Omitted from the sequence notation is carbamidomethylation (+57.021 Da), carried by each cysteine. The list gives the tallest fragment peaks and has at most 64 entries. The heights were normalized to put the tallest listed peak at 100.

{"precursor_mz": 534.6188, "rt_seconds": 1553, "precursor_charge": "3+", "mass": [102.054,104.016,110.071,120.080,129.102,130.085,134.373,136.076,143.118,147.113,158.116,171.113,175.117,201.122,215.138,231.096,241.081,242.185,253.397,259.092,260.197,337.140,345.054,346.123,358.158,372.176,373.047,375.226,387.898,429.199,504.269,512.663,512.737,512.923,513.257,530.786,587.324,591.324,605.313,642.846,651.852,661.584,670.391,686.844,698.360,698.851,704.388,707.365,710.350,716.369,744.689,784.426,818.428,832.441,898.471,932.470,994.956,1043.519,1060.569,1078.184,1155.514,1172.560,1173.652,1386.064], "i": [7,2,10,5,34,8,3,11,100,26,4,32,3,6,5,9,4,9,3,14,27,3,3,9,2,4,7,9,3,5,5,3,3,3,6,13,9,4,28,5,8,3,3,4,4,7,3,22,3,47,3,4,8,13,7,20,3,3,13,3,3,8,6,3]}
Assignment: AVEELKNNVTEDIK (confident)
Elemental formula: C68H116N18O26 | Calculated monoisotopic mass: 1600.8308 Da | Precursor mass error: +2.3 ppm | Intensity explained: 77% | Bonds covered: 12 of 13 | From protein: Nesprin-2 (SYNE2, Q8WXH0) | Position in protein: 899-912 | Protein's organism: Homo sapiens | Precursor neutral mass: 1600.835 Da | Residues whose order the peaks leave open: A1-V2
Fragment matches: 102.05: immonium E; 129.10: y1-H2O; 130.09: y1-NH3; 143.12: a2; 147.11: y1; 171.11: b2; 231.10: internal TE; 241.08: internal EE-H2O; 242.19: y2-H2O; 259.09: internal EE; 260.20: y2; 346.12: internal TED; 372.18: internal EEL; 375.23: y3; 429.20: b4; 504.27: y4; 530.79: y9(2+); 587.32: y10(2+); 605.31: y5; 642.85: y11-H2O(2+); 651.85: y11(2+); 704.39: y6; 707.37: y12-H2O(2+); 716.37: y12(2+); 784.43: b7; 818.43: y7; 898.47: b8; 932.47: y8; 1060.57: y9; 1173.65: y10

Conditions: The sample under study is from Homo sapiens. Proteins were cut into peptides with trypsin. Tandem mass spectra were obtained by HCD.